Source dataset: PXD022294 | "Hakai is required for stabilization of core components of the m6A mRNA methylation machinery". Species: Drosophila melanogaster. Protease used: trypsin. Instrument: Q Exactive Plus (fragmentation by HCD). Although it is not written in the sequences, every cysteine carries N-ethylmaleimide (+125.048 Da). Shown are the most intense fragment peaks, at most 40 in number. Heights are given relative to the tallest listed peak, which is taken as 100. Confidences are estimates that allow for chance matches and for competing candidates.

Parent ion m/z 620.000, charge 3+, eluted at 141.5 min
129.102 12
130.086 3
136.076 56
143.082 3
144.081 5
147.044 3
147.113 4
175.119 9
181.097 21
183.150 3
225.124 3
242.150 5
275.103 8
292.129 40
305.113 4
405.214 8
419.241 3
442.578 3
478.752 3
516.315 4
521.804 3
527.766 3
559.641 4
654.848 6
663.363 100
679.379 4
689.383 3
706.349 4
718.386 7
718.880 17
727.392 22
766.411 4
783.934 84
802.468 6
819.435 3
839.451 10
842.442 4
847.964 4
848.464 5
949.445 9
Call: YQLQPGELLLNERER
Estimated probability: 90%
Mods: none
Intensity explained: 77%
What each peak is:
y11++	663.363
y13++	783.934
Imm-Y	136.076
b2	292.129
y12++	727.392
y12-NH3++	718.880
y14-NH3++	839.451
y1	175.119
b2-NH3	275.103
b3	405.214
y12-H2O++	718.386
y11-NH3++	654.848
y14++ iso1	848.464
int(QL)	242.150
y14++	847.964
b14++	842.442
y8++	521.804